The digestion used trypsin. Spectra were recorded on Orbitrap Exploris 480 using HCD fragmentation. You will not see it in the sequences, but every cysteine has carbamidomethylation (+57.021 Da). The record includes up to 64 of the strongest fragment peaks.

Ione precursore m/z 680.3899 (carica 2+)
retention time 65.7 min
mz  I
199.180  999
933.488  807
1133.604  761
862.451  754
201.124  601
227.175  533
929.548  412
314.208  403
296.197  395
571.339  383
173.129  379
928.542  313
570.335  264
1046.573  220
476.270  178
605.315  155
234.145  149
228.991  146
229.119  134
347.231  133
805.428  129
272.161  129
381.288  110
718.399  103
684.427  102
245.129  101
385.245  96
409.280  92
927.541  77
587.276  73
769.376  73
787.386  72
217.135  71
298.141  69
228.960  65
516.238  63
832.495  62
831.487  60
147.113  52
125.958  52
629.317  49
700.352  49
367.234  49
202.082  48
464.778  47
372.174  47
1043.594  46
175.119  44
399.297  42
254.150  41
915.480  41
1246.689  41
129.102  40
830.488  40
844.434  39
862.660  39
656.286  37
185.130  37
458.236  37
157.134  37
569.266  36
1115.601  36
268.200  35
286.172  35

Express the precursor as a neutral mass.
Using (m/z − 1.00728) × 2, the mass is 1358.765 Da.

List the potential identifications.
LLSLAGSLEELSK
Confidence: 99%

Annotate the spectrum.
  129.10 y1-H2O
  147.11 y1
  157.13 int. LA-CO
  173.13 int. LS-CO
  185.13 int. LA
  199.18 a2
  201.12 int. LS
  227.18 b2
  234.15 y2
  254.15 int. SLA-H2O
  272.16 int. SLA
  296.20 b3-H2O
  314.21 b3
  347.23 y3
  372.17 int. LEE
  385.25 int. LSLA
  409.28 b4-H2O
  476.27 y4
  605.32 y5
  718.40 y6
  805.43 y7
  844.43 y8-H2O
  862.45 y8
  915.48 y9-H2O
  933.49 y9
  1046.57 y10
  1115.60 y11-H2O
  1133.60 y11
  1246.69 y12

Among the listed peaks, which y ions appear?
y1, y2, y3, y4, y5, y6, y7, y8, y9, y10, y11 and y12.

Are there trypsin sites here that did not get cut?
No, none.

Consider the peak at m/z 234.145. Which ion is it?
It is y2 at m/z 234.145: the last 2 residues (SK), charge 1+.

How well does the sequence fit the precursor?
Compared with the calculated m/z (680.3901), the error amounts to -0.3 ppm.